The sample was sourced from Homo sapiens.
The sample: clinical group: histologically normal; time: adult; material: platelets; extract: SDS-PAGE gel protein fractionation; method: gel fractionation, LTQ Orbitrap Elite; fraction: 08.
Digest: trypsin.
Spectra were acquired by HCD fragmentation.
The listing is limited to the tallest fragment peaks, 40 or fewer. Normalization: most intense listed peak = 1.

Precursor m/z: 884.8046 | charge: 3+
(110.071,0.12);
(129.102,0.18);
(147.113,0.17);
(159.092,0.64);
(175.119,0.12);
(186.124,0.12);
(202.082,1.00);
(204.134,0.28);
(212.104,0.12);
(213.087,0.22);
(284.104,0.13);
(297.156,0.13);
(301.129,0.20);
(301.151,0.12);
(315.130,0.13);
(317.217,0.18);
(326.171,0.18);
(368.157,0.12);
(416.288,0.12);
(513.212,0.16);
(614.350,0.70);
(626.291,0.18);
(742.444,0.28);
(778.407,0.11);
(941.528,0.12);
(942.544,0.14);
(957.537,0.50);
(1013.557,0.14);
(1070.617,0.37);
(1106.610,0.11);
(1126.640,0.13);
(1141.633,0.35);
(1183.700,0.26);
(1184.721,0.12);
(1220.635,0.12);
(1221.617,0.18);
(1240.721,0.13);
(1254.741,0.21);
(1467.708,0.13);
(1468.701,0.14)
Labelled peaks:
129.102 y1-H2O
147.113 y1
159.092 immonium W
212.104 b2-H2O
213.087 b2-NH3
301.129 int. WN
315.130 int. QGQ[Deamidated]
513.212 b4-NH3
614.350 y5
626.291 b5-NH3
742.444 y6
941.528 y17++
957.537 y8
1070.617 y9
1183.700 y10
1254.741 y11
Peptide call: QTWNLQGQ[Deamidated]ALEQAIISQKPQLEK
How sure: 45%
Runners-up: QTWNLQGQALEQ[Deamidated]AIISQKPQLEK (prob. 25%); QTWN[Deamidated]LQGQALEQAIISQKPQLEK (prob. 10%); QTWNLQ[Deamidated]GQALEQAIISQKPQLEK (prob. 5%); other (prob. 15%)